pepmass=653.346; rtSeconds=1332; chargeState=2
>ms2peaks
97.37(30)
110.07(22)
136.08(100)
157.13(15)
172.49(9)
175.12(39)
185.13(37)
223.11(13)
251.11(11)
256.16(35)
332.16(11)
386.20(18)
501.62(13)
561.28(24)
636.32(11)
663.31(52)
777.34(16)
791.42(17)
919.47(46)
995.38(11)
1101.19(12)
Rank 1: ALAMGAHATHIGR, high
Modified residues: none; Molecular formula: C55H92N20O15S; Share of listed intensity explained: 43%; Bond coverage: 5 of 12; Source protein: L-lactate dehydrogenase (Cytochrome) (Pden_4075, A1B9E7); Position in protein: 319-331; Organism: Paracoccus denitrificans; Observed mass: 1304.677 Da; Residues the ladder does not order: A1-L2, G5-A6, H7-G12
What each peak is:
110.07 Imm-H
157.13 a2
175.12 y1
185.13 b2
256.16 b3
561.28 y11^2
791.42 y7
919.47 y9

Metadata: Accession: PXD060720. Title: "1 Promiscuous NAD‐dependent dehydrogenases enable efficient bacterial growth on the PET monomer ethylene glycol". The sample originates from Paracoccus denitrificans SD1. Peptides were produced with trypsin as the protease. Mass spectrometer Orbitrap Exploris 480, fragmentation HCD.